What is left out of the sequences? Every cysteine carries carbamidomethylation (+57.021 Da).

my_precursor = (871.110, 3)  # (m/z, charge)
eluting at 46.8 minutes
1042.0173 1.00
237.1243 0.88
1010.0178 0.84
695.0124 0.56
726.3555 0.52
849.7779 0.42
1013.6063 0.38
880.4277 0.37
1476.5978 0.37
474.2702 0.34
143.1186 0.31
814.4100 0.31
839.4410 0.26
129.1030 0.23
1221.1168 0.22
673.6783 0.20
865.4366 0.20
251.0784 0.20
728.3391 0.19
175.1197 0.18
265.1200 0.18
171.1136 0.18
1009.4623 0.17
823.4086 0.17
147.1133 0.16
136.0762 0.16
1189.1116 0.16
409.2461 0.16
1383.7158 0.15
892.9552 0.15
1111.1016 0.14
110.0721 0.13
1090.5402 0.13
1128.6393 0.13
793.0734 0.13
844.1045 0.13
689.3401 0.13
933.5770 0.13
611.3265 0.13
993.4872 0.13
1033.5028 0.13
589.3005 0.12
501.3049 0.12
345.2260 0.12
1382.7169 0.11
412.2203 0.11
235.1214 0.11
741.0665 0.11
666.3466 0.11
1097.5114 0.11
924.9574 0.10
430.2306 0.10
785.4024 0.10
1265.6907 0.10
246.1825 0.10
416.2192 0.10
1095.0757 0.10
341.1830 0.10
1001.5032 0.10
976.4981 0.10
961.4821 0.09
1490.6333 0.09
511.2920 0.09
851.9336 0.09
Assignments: 110.0721 [H immonium], 143.1186 [a2], 171.1136 [b2], 175.1197 [y1], 341.1830 [b4-H2O], 345.2260 [y3], 416.2192 [b5], 474.2702 [y4], 511.2920 [b6-H2O], 589.3005 [y5], 666.3466 [y11++], 726.3555 [y6], 785.4024 [y20+++], 814.4100 [y21+++], 839.4410 [y7], 849.7779 [parent-CH4SO+++], 865.4366 [parent-NH3+++], 892.9552 [y15-CH4SO++], 924.9574 [y15++], 976.4981 [y8], 993.4872 [y16++], 1010.0178 [y17-CH4SO++], 1033.5028 [y17-NH3++], 1042.0173 [y17++], 1090.5402 [y9], 1189.1116 [y21-CH4SO++], 1221.1168 [y21++]
Suggested sequence: AVSTGLPHM[Oxidation]IQELQNHIHDEGLR (0.99)
Matched intensity: 49% | From protein: Cullin-2 (CUL2, Q13617) | Residues: 303-325 | Precursor neutral mass: 2610.308 Da | Order not fixed by the main ion series: A1-V2, T4-G5, M9-E12, L13-Q14, G21-L22

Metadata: The material is from Homo sapiens. The peptides result from digestion with trypsin. Peptides were fragmented with HCD.